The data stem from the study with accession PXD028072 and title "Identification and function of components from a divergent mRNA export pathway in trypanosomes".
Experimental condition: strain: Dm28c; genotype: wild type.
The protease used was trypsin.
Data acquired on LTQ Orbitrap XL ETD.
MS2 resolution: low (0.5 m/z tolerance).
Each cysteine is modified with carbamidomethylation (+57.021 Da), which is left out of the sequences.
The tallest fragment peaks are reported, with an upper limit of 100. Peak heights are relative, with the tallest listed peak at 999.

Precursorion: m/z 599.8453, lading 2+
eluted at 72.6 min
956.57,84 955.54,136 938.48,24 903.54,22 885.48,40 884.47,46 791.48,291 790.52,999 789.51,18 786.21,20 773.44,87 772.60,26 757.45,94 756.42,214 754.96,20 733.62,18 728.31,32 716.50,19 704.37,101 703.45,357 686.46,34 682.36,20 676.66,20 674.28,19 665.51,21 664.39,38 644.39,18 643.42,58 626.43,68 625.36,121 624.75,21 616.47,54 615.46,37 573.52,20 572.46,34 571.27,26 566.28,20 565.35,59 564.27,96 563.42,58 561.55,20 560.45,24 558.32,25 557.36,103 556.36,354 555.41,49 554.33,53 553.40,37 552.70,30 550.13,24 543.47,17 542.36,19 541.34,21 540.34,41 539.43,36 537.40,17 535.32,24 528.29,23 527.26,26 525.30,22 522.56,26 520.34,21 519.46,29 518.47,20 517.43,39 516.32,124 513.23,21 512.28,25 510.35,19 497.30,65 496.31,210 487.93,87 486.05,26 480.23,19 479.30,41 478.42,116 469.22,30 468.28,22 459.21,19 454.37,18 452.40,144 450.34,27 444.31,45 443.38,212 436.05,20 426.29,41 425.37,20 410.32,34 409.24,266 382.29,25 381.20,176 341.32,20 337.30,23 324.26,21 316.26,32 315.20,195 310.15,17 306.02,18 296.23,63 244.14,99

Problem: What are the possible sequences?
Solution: (-17.03)-QIALSFIQAPK (confidence 0.99)

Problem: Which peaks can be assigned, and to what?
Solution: y2 244.14, y3 315.20, y5 556.36, y6 703.45, y7 790.52, y8 903.54, y8(2+) 452.40, y9(2+) 487.93, b3 296.23, b4 409.24, b5 496.31, b6 643.42, b7 756.42, b8 884.47, b9 955.54, y4-17 426.29, y7-17 773.44, b6-18 625.36, b9-17 938.48, a4 381.20, y4 or y8-18(2+) 443.38, b4 13C 410.32, b5 13C 497.30, y5 13C 557.36, b6 13C 644.39, y6 13C 704.37, b7 13C 757.45, y7 13C 791.48

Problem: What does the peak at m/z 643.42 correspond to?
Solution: Ion b6 is the peak at m/z 643.42: the first 6 residues (QIALSF), charge 1+.

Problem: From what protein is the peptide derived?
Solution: TNase-like domain-containing protein (TCDM_04405, V5BL57), residues 29 to 39.

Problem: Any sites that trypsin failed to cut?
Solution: No missed sites.